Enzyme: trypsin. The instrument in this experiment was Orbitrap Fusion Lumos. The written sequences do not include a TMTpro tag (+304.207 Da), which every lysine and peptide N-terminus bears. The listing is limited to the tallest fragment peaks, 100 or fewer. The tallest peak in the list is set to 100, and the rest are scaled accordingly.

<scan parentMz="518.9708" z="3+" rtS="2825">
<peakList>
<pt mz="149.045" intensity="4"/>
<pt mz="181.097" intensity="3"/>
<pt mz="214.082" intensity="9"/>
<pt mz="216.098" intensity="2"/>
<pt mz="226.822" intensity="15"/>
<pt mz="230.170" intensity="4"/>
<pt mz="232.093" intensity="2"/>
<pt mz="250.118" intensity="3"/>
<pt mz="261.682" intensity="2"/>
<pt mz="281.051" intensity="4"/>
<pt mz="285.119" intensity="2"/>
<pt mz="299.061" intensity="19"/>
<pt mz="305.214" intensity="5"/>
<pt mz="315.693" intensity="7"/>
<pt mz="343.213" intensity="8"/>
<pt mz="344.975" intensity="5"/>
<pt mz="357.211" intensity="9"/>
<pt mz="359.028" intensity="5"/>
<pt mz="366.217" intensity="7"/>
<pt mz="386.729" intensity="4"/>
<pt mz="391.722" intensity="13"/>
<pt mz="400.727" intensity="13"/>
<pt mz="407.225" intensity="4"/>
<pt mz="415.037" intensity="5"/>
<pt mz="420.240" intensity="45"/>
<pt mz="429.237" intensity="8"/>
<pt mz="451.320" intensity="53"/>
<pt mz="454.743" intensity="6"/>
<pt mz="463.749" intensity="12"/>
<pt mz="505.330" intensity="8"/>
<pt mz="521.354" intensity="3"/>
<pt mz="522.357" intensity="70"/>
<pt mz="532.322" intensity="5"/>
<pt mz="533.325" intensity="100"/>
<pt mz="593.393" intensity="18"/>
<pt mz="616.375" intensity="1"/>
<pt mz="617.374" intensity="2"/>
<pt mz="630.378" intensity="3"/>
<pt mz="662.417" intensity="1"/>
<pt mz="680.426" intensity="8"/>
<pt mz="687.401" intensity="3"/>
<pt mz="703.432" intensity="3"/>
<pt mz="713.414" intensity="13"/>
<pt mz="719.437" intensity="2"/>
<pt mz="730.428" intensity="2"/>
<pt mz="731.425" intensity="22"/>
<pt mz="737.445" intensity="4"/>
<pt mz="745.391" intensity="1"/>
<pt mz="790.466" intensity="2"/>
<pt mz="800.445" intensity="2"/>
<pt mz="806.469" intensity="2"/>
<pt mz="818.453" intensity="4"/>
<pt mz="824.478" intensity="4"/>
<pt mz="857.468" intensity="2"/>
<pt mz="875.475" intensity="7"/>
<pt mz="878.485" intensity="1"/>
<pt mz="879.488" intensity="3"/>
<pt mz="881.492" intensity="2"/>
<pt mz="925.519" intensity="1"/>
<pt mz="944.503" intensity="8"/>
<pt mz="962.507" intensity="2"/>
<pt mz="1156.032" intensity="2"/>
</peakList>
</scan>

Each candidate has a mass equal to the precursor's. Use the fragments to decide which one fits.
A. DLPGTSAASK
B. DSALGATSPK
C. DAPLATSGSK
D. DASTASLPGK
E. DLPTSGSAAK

Choice E, DLPTSGSAAK.

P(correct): 0.99
Peak annotations: {"451.320": "y1 +K", "522.357": "y2 +A", "261.682": "y2(2+)", "593.393": "y3 +A", "680.426": "y4 +S", "737.445": "y5 +G", "824.478": "y6 +S", "925.519": "y7 +T", "420.240": "b1 +D", "533.325": "b2 +L", "630.378": "b3 +P", "731.425": "b4 +T", "818.453": "b5 +S", "875.475": "b6 +G", "962.507": "b7 +S", "662.417": "y4-H2O", "719.437": "y5-H2O", "806.469": "y6-H2O", "713.414": "b4-H2O", "800.445": "b5-H2O", "857.468": "b6-H2O", "944.503": "b7-H2O", "505.330": "a2", "703.432": "a4", "790.466": "a5", "214.082": "internal SGS-H2O", "216.098": "internal GSA", "232.093": "internal SGS", "305.214": "intact tag"}